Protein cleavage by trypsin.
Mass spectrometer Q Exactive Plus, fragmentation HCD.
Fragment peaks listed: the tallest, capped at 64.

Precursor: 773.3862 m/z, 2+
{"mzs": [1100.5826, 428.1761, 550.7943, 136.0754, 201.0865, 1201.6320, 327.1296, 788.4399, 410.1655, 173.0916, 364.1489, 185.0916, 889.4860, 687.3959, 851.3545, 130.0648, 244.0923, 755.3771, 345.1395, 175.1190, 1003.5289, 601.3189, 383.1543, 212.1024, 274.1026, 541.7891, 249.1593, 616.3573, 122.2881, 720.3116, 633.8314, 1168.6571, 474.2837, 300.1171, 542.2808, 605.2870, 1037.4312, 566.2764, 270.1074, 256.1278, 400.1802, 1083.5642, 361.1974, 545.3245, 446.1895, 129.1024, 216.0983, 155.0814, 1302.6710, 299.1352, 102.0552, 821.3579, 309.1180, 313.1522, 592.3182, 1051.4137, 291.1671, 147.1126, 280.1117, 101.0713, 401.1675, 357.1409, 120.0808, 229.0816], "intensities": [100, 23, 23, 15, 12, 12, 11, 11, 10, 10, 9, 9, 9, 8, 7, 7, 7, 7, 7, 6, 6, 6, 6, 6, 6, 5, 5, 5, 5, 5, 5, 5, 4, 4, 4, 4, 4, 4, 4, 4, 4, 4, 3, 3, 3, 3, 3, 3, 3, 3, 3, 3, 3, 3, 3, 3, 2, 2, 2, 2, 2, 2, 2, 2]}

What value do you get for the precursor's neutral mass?
1544.758 Da. Working: subtract the proton mass 1.00728 from the m/z, then multiply by 2.

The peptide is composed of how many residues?
The peptide is 15 residues long.

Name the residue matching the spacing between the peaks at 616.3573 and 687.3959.
Gap: 71.0386 | Match: alanine (A) | Residue mass: 71.0371

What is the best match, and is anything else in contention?
* GDATTPNTTAAALWR (confidence 0.99)

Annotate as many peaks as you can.
155.0814 [AT-H2O internal] | 173.0916 [AT internal] | 175.1190 [y1] | 212.1024 [PN internal] | 216.0983 [a3] | 244.0923 [b3] | 313.1522 [TPN internal] | 327.1296 [b4-H2O] | 345.1395 [b4] | 361.1974 [y2] | 428.1761 [b5-H2O] | 446.1895 [b5] | 474.2837 [y3] | 541.7891 [y10-H2O 2+] | 542.2808 [y10-NH3 2+] | 545.3245 [y4] | 550.7943 [y10 2+] | 592.3182 [y11-H2O 2+] | 601.3189 [y11 2+] | 616.3573 [y5] | 687.3959 [y6] | 788.4399 [y7] | 889.4860 [y8] | 1003.5289 [y9] | 1083.5642 [y10-NH3] | 1100.5826 [y10] | 1201.6320 [y11] | 1302.6710 [y12]

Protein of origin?
RRM Nup35-type domain-containing protein (AXG93_4703s1020, A0A176VRB3), residues 149 to 163; the same sequence is also encoded elsewhere (other genes: 1).

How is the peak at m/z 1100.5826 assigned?
m/z 1100.5826 is assigned as y10, that is, the last 10 residues (PNTTAAALWR), charge 1+.